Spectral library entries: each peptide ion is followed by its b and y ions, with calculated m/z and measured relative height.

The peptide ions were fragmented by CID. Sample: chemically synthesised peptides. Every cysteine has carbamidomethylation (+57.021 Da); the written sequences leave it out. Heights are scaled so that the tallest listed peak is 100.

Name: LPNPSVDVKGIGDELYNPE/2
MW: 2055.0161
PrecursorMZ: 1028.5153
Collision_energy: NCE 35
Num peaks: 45
325.187 2 b3
359.156 7 y3
422.240 1 b4
504.280 1 b10++
509.272 2 b5
522.219 5 y4
589.332 1 b12++
608.340 11 b6
635.304 4 y5
646.846 2 b13++
667.335 1 y12++
711.367 2 b14++
723.367 24 b7
764.346 6 y6
767.909 5 b15++
774.383 1 y14++
817.899 2 y15++
822.436 15 b8
849.441 11 b16++
866.425 12 y16++
879.373 3 y7
906.462 100 b17++
923.447 5 y17++
936.395 6 y8
950.531 15 b9
954.989 20 b18++
971.973 8 y18++
1007.552 9 b10
1049.479 2 y9
1106.500 10 y10
1120.636 28 b11
1177.658 4 b12
1234.595 12 y11
1292.684 19 b13
1333.663 28 y12
1421.727 7 b14
1448.690 16 y13
1534.811 18 b15
1547.759 3 y14
1634.791 2 y15
1697.875 25 b16
1731.844 12 y16
1811.917 30 b17
1845.886 3 y17
1942.939 1 y18

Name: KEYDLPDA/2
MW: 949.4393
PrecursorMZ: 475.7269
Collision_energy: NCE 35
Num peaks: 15
205.082 2 y2
258.145 1 b2
302.135 82 y3
325.163 1 b5++
373.690 8 b6++
415.219 6 y4
421.208 4 b3
431.203 11 b7++
530.246 2 y5
536.235 5 b4
649.319 100 b5
693.309 2 y6
746.372 3 b6
822.352 1 y7
861.399 16 b7

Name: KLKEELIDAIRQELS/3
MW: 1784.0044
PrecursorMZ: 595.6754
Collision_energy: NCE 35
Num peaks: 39
219.134 3 y2
242.186 1 b2
250.166 1 b4++
314.687 1 b5++
348.177 1 y3
370.281 1 b3
371.229 1 b6++
373.214 1 y6++
427.771 11 b7++
466.246 1 y8++
476.235 2 y4
485.284 11 b8++
499.324 1 b4
520.803 7 b9++
522.788 1 y9++
577.345 8 b10++
579.330 1 y10++
628.366 1 b5
632.336 7 y5
643.851 1 y11++
655.396 8 b11++
708.372 1 y12++
719.425 7 b12++
741.451 2 b6
745.420 5 y6
772.420 1 y13++
783.946 100 b13++
816.457 4 y7
828.962 5 y14++
840.488 73 b14++
854.535 2 b7
931.484 8 y8
969.562 1 b8
1040.599 1 b9
1044.568 1 y9
1153.683 1 b10
1157.652 1 y10
1309.784 1 b11
1415.738 1 y12

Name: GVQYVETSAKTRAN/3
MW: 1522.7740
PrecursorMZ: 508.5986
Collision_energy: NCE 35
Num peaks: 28
157.097 4 b2
204.098 1 y2
231.127 1 y4++
285.156 11 b3
295.174 2 y5++
330.693 3 y6++
360.199 1 y3
374.209 4 y7++
424.733 10 y8++
448.219 4 b4
461.247 2 y4
489.254 16 y9++
532.275 1 b10++
538.788 16 y10++
547.287 4 b5
589.342 1 y5
620.320 60 y11++
660.379 1 y6
676.330 9 b6
684.349 100 y12++
696.367 1 b13++
733.884 1 y13++
747.411 1 y7
777.378 1 b7
848.458 1 y8
864.410 1 b8
935.447 1 b9
1076.569 1 y10

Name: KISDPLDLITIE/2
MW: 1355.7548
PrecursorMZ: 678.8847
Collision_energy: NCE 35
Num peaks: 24
242.186 3 b2
261.145 9 y2
329.218 2 b3
362.192 7 y3
385.208 2 b7++
444.245 3 b4
475.276 6 y4
498.292 4 b9++
541.298 8 b5
548.816 25 b10++
588.360 12 y5
605.358 100 b11++
654.382 8 b6
703.387 3 y6
769.409 7 b7
816.471 3 y7
882.493 10 b8
913.524 6 y8
995.577 21 b9
1028.551 1 y9
1096.625 19 b10
1115.583 3 y10
1209.709 9 b11
1228.667 3 y11